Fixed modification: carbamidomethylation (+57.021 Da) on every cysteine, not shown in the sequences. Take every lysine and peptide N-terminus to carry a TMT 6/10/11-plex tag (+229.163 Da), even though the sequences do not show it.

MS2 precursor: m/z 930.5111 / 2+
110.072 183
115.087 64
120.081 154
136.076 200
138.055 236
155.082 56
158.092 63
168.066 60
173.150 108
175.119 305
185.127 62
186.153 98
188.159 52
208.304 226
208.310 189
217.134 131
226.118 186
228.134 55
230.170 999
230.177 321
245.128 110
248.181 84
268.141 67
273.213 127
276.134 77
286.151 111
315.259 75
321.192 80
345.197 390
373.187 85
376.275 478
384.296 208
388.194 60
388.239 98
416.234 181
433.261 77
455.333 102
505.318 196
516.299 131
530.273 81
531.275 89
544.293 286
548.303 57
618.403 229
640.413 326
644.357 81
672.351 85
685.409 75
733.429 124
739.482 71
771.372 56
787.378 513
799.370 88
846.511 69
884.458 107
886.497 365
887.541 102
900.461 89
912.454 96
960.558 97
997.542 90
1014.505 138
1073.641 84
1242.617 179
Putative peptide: DAQQDLNLDIEK
Estimated confidence: 99%
Calculated mass: 1859.0042 Da
Mass error: +1.9 ppm
Intensity explained: 44%
From protein: Centromere protein F (CENPF, P49454)
Residues: 1697-1708
Species: Homo sapiens
Stretches of unproven order: none
Assigned peaks:
230.17	cleaved tag
345.20	b1
376.28	y1
388.24	a2
416.23	b2
505.32	y2
516.30	a3
544.29	b3
618.40	y3
644.36	a4
672.35	b4
733.43	y4
787.38	b5
846.51	y5
900.46	b6
960.56	y6
1014.51	b7
1073.64	y7
1242.62	b9

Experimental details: The sample was sourced from Homo sapiens. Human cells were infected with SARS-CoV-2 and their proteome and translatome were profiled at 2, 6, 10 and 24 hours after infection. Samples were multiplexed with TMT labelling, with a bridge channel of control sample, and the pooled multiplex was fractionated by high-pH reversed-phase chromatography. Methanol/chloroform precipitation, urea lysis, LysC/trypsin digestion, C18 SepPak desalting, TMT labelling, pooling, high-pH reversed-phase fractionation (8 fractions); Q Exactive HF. Protease used: trypsin. Note that the data were acquired on Q Exactive HF with HCD fragmentation.